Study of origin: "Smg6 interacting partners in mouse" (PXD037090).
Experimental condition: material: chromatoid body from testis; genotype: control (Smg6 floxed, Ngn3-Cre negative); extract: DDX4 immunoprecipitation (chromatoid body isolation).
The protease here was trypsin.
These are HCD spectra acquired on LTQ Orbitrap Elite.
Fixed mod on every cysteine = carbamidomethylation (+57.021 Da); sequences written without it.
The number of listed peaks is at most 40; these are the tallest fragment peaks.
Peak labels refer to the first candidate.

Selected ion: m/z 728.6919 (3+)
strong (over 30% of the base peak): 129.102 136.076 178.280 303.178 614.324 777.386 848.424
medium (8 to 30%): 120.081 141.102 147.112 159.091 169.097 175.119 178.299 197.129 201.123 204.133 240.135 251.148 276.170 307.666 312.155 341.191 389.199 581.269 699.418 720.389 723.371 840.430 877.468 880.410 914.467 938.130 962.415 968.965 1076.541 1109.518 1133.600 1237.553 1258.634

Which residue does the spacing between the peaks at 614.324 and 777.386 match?
Gap: 163.062 | Match: tyrosine (Y) | Residue mass: 163.063

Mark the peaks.
614.324 [y5]; 848.424 [y7]; 303.178 [y2]; 777.386 [y6]; 136.076 [imm. Y]; 120.081 [imm. F]; 307.666 [y5^2+]; 276.170 [b2]; 175.119 [y1]; 880.410 [b8]; 1076.541 [y9]; 389.199 [y6^2+]; 197.129 [internal-PV]; 312.155 [internal-PVD]

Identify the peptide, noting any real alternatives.
FKPGESSFVEEVAYPVDQR (prob. 99%)